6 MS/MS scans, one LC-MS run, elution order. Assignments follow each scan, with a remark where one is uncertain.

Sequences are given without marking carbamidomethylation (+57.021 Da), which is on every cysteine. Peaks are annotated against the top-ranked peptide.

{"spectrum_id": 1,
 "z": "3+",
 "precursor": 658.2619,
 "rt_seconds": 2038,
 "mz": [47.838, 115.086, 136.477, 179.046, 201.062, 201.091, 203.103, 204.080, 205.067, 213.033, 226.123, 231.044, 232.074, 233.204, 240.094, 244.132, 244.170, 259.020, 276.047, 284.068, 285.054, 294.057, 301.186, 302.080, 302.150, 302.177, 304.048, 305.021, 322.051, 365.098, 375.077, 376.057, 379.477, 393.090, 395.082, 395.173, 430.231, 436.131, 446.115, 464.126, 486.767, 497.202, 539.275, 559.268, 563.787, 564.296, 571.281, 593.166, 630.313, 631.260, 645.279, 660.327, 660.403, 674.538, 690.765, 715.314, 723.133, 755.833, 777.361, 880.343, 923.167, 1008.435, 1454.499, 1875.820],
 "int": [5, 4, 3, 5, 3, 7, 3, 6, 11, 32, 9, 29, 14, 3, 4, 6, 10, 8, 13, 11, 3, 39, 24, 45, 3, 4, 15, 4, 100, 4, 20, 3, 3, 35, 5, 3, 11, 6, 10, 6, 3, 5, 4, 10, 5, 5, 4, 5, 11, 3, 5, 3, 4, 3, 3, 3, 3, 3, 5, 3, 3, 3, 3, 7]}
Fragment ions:
- y2, 244.170
- y3, 301.186
- y4, 430.231
- y9-NH3²⁺, 497.202
- y5, 559.268
- y13²⁺, 755.833
Proposed peptide: CCAAENKEGCFSEEGPK (0.60); CCAAEDKEACFAEEGPK via the M+1 peak (0.05)
Different peptides fit this precursor.

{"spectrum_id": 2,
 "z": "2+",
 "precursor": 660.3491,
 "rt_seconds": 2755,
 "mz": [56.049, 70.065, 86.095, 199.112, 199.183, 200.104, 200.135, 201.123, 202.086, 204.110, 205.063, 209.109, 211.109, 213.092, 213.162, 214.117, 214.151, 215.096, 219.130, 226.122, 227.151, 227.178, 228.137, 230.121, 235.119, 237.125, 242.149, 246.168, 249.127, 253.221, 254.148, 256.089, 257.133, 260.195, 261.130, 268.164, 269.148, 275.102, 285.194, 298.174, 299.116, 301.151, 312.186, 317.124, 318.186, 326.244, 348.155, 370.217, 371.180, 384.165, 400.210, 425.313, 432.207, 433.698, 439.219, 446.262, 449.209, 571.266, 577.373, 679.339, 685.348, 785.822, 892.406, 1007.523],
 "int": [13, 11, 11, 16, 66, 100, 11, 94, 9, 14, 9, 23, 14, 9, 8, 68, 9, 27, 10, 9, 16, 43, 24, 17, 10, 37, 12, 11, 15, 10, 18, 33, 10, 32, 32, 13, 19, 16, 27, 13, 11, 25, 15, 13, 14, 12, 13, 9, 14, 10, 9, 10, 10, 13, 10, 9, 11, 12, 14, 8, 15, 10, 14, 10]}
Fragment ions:
- Imm-L/I, 86.095
- b3, 200.104
- y2, 260.195
- y5, 577.373
- y9, 1007.523
Proposed peptide: AGALNSNDAFVLK (0.40)

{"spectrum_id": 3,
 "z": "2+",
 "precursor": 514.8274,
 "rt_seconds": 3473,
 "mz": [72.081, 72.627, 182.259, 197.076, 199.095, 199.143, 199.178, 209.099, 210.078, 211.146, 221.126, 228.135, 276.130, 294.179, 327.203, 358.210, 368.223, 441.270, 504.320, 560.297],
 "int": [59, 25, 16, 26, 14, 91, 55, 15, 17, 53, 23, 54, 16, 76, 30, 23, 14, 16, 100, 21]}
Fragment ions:
- Imm-V, 72.081
- b2, 199.143
- internal-PI, 211.146
- internal-IN, 228.135
- y2, 294.179
- internal-VIN, 327.203
- internal-PIF, 358.210
- y4, 504.320
Proposed peptide: VVINVPIFK (0.50)

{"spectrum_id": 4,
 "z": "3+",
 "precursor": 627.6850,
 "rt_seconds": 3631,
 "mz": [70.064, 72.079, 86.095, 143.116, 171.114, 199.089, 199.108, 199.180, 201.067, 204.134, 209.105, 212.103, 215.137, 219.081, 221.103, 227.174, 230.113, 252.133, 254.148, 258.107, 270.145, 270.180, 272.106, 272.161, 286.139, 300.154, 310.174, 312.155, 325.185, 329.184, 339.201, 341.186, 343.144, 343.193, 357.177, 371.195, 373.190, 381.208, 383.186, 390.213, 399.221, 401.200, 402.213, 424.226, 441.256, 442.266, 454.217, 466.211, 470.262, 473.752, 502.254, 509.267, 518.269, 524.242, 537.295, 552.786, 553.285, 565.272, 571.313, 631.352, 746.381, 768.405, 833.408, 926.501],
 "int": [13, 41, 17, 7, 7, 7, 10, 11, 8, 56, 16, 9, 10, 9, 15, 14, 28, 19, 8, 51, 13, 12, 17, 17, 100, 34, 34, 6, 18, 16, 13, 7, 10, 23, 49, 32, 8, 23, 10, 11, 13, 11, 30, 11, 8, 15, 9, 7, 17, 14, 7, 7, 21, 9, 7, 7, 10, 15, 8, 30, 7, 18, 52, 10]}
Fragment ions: none
Proposed peptide: no confident match

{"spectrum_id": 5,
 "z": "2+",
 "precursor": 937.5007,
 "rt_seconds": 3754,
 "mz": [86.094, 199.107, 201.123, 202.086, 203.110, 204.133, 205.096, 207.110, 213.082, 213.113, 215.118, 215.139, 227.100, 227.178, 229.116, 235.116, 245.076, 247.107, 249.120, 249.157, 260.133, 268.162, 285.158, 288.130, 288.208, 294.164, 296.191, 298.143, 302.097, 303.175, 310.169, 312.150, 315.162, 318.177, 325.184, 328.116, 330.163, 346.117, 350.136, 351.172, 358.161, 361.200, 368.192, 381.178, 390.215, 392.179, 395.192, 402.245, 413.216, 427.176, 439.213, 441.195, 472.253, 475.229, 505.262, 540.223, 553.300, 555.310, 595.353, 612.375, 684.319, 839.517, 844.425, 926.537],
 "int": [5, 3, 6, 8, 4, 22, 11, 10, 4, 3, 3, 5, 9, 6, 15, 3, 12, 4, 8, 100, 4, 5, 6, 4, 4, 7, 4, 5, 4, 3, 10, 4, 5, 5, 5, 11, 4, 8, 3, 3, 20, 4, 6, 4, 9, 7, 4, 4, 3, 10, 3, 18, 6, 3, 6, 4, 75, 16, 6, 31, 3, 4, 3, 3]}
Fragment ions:
- Imm-L/I, 86.094
- a2, 249.157
- y2, 288.208
- internal-NIP, 325.184
- internal-ETV, 330.163
- internal-IDE, 358.161
- internal-YID, 392.179
- y3, 402.245
- b4, 505.262
- y5-NH3, 595.353
- y5, 612.375
- y7, 839.517
- y8, 926.537
Proposed peptide: LYIDETVNSNIPINLR (0.45)

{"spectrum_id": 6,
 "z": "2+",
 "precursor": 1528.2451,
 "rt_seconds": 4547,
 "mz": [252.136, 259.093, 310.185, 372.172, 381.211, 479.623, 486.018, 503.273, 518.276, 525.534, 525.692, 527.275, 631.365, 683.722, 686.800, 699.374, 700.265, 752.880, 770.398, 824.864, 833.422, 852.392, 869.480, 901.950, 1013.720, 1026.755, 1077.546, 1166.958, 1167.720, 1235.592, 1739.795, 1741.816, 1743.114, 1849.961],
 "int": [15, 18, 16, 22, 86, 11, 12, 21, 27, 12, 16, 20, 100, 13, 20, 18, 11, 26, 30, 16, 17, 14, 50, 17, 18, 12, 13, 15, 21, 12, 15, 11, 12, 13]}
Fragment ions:
- internal-HAY, 372.172
- y3, 381.211
- y4, 518.276
- y5, 631.365
- b7, 699.374
- y14²⁺, 752.880
- b8, 770.398
- y7, 833.422
- b9, 869.480
- b18-H2O²⁺, 901.950
- y11, 1235.592
Proposed peptide: VADALTQAVAHMDDLPTAMSALSDLHAYK (0.90)
Bond coverage: 9 of 28

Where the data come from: Sample conditions: extract: tryptic peptide digest. Protein cleavage by trypsin. Data were collected on timsTOF HT.